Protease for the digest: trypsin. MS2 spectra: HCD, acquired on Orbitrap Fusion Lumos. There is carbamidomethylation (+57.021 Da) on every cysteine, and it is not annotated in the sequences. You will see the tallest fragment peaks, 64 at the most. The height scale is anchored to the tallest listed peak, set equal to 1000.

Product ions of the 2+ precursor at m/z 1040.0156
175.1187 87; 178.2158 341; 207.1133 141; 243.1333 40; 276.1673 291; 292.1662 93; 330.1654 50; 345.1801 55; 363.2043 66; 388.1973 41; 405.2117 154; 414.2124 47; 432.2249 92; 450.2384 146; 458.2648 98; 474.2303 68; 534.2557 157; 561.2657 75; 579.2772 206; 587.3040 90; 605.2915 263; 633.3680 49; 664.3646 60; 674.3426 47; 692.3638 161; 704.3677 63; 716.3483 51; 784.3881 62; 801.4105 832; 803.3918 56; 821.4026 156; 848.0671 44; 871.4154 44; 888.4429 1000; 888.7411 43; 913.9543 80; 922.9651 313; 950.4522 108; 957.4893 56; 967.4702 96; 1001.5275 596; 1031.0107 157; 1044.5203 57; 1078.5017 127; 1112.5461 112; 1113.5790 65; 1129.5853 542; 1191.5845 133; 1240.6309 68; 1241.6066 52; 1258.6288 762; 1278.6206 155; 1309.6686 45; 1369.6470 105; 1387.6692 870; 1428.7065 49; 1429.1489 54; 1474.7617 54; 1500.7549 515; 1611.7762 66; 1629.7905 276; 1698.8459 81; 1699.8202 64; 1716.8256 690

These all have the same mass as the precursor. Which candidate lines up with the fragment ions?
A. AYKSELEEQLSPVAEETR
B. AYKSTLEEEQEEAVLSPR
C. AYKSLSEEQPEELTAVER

Answer: A
The b and y ion matches total 26 for A, 7 for B and 8 for C.

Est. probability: 0.99
Interpreted peaks:
ion	m/z
y8	888.4429
y12	1387.6692
y7	801.4105
y11	1258.6288
y15	1716.8256
y9	1001.5275
y10	1129.5853
y13	1500.7549
y16(2+)	922.9651
y2	276.1673
y14	1629.7905
y5	605.2915
b5	579.2772
b6	692.3638
y4	534.2557
precursor-H2O(2+)	1031.0107
b7	821.4026
b11	1278.6206
y3	405.2117
b4	450.2384
a2	207.1133
b10	1191.5845
b9	1078.5017
y10-NH3	1112.5461
b8	950.4522
y12-H2O	1369.6470
int KSEL	458.2648
int YK	292.1662
b4-H2O	432.2249
y1	175.1187
y16-H2O(2+)	913.9543
b5-H2O	561.2657
y11-H2O	1240.6309
y14-H2O	1611.7762
b3	363.2043
y15-NH3	1699.8202
y6	704.3677
y7-NH3	784.3881
a6	664.3646
b7-H2O	803.3918
int KSE	345.1801
b13	1474.7617
y11-NH3	1241.6066
int SEL	330.1654
b6-H2O	674.3426
y8-NH3	871.4154
int EL	243.1333